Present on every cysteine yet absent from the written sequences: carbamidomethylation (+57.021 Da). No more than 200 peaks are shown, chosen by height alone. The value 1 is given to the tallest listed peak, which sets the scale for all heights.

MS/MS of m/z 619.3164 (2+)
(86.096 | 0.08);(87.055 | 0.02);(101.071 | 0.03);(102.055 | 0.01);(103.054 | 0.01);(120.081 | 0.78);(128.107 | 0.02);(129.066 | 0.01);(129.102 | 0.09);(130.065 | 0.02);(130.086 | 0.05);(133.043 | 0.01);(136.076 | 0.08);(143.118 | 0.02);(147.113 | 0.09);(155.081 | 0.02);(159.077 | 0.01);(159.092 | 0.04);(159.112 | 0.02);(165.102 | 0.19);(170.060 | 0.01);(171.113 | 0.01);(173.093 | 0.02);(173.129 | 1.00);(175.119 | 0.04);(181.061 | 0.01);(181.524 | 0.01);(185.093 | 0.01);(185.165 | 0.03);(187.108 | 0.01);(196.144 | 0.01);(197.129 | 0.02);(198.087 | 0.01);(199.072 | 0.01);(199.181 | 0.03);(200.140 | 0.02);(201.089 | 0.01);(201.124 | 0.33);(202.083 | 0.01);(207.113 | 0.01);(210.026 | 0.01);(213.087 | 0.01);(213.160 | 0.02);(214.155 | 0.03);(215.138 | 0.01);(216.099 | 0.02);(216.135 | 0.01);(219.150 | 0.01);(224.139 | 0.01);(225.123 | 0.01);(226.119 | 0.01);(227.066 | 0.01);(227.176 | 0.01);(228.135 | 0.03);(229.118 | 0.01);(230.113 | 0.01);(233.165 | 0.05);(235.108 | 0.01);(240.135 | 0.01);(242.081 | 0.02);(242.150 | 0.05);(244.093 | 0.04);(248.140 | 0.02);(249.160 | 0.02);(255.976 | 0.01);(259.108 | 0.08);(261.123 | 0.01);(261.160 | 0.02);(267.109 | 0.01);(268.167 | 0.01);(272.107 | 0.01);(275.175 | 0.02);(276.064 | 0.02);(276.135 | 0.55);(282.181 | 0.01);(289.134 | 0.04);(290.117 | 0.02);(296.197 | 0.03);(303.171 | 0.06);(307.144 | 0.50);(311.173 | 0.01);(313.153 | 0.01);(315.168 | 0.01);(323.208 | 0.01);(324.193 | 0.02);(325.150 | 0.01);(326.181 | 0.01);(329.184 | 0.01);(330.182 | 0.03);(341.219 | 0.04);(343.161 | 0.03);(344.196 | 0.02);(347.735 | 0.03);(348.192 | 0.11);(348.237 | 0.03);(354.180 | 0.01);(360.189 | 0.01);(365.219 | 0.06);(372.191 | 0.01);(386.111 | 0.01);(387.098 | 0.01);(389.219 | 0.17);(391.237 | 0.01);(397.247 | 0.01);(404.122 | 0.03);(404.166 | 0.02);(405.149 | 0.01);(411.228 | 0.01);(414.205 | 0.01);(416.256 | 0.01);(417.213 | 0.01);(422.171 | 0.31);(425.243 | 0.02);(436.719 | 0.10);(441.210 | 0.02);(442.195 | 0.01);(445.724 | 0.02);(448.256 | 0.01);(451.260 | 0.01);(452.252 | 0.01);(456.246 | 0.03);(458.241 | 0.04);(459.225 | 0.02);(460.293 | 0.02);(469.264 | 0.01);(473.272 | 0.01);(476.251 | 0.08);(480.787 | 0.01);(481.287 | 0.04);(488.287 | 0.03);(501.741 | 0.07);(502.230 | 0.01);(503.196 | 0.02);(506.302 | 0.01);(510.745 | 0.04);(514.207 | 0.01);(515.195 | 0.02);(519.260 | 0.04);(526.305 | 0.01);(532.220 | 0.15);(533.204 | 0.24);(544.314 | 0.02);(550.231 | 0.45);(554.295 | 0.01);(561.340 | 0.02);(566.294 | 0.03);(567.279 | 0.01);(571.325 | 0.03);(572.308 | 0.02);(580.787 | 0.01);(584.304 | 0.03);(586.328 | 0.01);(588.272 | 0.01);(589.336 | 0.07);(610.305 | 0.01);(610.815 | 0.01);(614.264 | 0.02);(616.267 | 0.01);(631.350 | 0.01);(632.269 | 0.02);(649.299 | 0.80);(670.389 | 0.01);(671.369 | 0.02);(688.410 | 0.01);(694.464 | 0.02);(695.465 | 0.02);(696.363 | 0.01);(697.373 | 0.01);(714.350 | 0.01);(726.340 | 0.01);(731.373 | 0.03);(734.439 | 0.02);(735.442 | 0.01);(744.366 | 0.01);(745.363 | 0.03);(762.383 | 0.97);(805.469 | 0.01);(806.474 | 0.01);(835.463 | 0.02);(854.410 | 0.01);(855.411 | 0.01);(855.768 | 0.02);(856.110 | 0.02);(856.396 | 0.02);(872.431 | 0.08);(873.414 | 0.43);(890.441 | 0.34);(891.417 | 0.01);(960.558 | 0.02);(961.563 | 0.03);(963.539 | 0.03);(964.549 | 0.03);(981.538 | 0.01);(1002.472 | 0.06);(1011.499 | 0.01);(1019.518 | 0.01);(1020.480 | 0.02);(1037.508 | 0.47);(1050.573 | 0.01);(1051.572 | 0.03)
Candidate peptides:
#1 SLFQLVQDCK, high
Mods: only the fixed ones
Precursor mass error: +0.8 ppm
Share of listed intensity explained: 79%
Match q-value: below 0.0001
From protein: Beta-amylase (KIW84_057397, A0A9D5AMU4)
Protein's organism: Pisum sativum
Stretches of unproven order: S1-L2
Interpreted peaks: 173.129 -> a2, 762.383 -> y6, 649.299 -> y5, 120.081 -> immonium F, 276.135 -> int. FQ, 307.144 -> y2, 1037.508 -> y8, 550.231 -> y4, 873.414 -> y7-NH3, 890.441 -> y7, 201.124 -> b2, 422.171 -> y3, 533.204 -> y4-NH3, 389.219 -> int. LFQ, 532.220 -> y4-H2O, 348.192 -> b3, 436.719 -> y7-H2O^2, 147.113 -> y1, 129.102 -> y1-H2O, 86.096 -> immonium L/I, 872.431 -> y7-H2O, 476.251 -> b4, 589.336 -> b5, 242.150 -> int. QL, 130.086 -> y1-NH3, 233.165 -> int. LF-CO, 510.745 -> y8-NH3^2, 341.219 -> int. QLV, 458.241 -> b4-H2O, 289.134 -> y2-H2O, 519.260 -> y8^2, 244.093 -> int. QD, 571.325 -> b5-H2O, 343.161 -> int. VQD, 330.182 -> b3-H2O, 488.287 -> int. FQLV, 101.071 -> immonium Q, 185.165 -> int. LV-CO, 214.155 -> int. QL-CO, 228.135 -> int. VQ, 456.246 -> int. LVQD, 404.122 -> int. QDC, 745.363 -> y6-NH3, 572.308 -> b5-NH3, 290.117 -> y2-NH3, 561.340 -> a5, 261.160 -> int. LF, 445.724 -> y7^2, 216.099 -> int. QD-CO, 213.160 -> int. LV, 459.225 -> b4-NH3, 276.064 -> int. DC, 503.196 -> int. VQDC, 1020.480 -> y8-NH3, 632.269 -> y5-NH3, 248.140 -> int. FQ-CO, 200.140 -> int. VQ-CO, 688.410 -> b6, 133.043 -> immonium C(cam), 405.149 -> y3-NH3, 448.256 -> a4, 670.389 -> b6-H2O, 744.366 -> y6-H2O, 325.150 -> y5^2

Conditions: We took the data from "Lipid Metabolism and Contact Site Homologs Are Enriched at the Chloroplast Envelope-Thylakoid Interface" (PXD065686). Organism of origin: Lathyrus oleraceus. The sample was digested using trypsin. Tandem mass spectra were obtained on Orbitrap Eclipse.